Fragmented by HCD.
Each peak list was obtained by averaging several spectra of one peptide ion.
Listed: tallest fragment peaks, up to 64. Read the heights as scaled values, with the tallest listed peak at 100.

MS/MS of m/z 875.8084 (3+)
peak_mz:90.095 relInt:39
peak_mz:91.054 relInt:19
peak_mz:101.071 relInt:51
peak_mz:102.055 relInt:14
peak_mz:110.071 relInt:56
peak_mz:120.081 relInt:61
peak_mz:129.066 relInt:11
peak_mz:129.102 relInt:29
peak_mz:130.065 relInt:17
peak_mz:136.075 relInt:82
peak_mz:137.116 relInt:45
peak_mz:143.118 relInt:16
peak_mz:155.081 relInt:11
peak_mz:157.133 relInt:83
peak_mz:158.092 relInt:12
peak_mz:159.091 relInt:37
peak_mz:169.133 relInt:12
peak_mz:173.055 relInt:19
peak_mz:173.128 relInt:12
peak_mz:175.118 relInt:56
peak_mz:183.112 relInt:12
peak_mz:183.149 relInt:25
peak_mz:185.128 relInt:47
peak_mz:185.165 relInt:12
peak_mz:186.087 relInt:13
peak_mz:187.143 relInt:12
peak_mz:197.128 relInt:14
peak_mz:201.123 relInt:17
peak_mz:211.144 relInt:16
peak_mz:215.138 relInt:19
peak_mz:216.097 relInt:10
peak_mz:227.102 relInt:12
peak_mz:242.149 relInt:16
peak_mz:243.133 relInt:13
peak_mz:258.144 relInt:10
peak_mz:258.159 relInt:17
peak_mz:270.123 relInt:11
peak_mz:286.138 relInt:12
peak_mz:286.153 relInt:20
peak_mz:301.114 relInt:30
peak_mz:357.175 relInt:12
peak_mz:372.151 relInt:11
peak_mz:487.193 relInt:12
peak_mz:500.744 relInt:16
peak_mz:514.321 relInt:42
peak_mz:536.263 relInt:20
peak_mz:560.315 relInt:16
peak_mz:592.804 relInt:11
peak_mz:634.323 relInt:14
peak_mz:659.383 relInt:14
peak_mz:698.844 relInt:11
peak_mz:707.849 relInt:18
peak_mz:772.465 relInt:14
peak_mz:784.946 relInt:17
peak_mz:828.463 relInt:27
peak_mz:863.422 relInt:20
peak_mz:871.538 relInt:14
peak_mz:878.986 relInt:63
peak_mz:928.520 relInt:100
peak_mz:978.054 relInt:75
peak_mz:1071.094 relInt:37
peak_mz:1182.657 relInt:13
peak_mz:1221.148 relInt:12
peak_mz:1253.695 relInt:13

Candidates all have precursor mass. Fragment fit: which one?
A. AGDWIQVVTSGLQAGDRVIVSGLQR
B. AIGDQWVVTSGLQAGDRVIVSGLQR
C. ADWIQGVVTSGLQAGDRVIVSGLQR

Answer: B
Ion matches (b and y): 12 for A, 16 for B and 11 for C.

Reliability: confident, 99%
Fragment assignments: 175.118 is y1, 560.315 is y5, 659.383 is y6, 772.465 is y7, 871.538 is y8, 514.321 is y9^2+, 784.946 is y15^2+, 828.463 is y16^2+, 878.986 is y17^2+, 928.520 is y18^2+, 978.054 is y19^2+, 1071.094 is y20^2+, 1221.148 is y23^2+, 185.128 is b2, 242.149 is b3, 357.175 is b4, 158.092 is y1-NH3, 286.153 is y2-NH3, 1182.657 is y11-NH3, 1253.695 is y12-NH3, 157.133 is a2, 129.066 is internal-AG, 173.055 is internal-GD, 173.128 is internal-VT-CO, 183.112 is internal-VT-H2O, 201.123 is internal-VT, 258.144 is internal-SGL, 286.138 is internal-IGD, 301.114 is internal-GDQ, 372.151 is internal-QAGD, 487.193 is internal-GDQW, 101.071 is Imm-Q, 159.091 is Imm-W